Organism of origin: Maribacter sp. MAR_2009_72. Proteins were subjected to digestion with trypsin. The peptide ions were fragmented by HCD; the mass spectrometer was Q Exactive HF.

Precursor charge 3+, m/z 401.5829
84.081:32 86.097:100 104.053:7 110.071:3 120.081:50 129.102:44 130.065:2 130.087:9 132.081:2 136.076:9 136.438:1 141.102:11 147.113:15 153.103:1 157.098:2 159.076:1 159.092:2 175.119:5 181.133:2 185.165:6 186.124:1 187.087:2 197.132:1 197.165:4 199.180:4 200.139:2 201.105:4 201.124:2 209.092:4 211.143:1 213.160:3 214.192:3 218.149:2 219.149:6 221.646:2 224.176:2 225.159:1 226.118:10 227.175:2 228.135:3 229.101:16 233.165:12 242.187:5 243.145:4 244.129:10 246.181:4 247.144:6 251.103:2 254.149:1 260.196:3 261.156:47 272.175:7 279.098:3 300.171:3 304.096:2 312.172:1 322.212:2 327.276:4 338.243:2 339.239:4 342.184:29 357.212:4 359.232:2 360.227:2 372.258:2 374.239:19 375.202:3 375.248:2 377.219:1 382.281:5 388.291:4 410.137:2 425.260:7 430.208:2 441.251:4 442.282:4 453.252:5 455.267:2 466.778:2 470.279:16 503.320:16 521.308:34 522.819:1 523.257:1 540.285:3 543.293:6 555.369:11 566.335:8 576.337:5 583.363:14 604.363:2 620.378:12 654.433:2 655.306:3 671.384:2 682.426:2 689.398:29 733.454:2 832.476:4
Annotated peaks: 147.113: y1; 261.156: y2; 374.239: y3; 521.308: y4; 620.378: y5; 733.454: y6; 242.187: b2; 339.239: b3; 470.279: b4; 583.363: b5; 682.426: b6; 129.102: y1-H2O; 130.087: y1-NH3; 243.145: y2-H2O; 244.129: y2-NH3; 357.212: y3-NH3; 224.176: b2-H2O; 225.159: b2-NH3; 322.212: b3-NH3; 453.252: b4-NH3; 566.335: b5-NH3; 214.192: a2; 442.282: a4; 555.369: a5; 654.433: a6; 185.165: int. LV-CO; 200.139: int. IN-CO; 201.105: int. PM-CO; 211.143: int. IP; 213.160: int. LV; 219.149: int. VF-CO; 228.135: int. IN; 229.101: int. PM; 247.144: int. VF; 342.184: int. IPM; 360.227: int. LVF; 375.202: int. FIN; 441.251: int. PMLV; 455.267: int. IPML; 84.081: imm. K-NH3; 86.097: imm. L/I; 104.053: imm. M; 120.081: imm. F
Top hit: KIPMLVFINK
Confidence: 99%
Modified residues: none; Molecular formula: C58H99N13O12S; Theoretical neutral mass: 1201.7257 Da; Explained intensity: 72%; Precursor neutral mass: 1201.727 Da; Residues whose order the peaks leave open: K1-I2